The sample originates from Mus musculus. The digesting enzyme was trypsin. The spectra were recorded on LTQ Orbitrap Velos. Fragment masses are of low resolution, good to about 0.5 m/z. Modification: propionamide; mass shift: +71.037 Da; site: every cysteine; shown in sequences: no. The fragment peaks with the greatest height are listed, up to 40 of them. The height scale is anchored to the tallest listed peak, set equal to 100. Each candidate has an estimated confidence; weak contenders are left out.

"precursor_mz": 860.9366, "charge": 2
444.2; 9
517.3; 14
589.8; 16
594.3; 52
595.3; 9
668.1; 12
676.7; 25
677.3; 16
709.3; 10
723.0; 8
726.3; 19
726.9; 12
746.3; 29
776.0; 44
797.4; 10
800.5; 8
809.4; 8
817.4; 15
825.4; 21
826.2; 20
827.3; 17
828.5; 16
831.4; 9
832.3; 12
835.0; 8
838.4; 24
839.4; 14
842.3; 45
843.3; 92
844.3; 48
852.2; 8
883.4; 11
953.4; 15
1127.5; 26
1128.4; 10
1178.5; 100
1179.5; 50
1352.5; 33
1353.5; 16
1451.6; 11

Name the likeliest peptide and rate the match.
* AVVVCPKDEDYKQR - confident, 99%

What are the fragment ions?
{"y9²⁺": 589.8, "y4": 594.3, "y4 iso1": 595.3, "y10²⁺": 676.7, "y5": 709.3, "y11²⁺": 726.3, "y12²⁺": 776.0, "y13²⁺": 825.4, "y6": 838.4, "y6 iso1": 839.4, "prec-H2O²⁺": 852.2, "b8": 883.4, "y7": 953.4, "b10": 1127.5, "b10 iso1": 1128.4, "y9": 1178.5, "y9 iso1": 1179.5, "y10": 1352.5, "y10 iso1": 1353.5, "y11": 1451.6}

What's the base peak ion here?
m/z 1178.5, ion y9, the last 9 residues (PKDEDYKQR), charge 1+.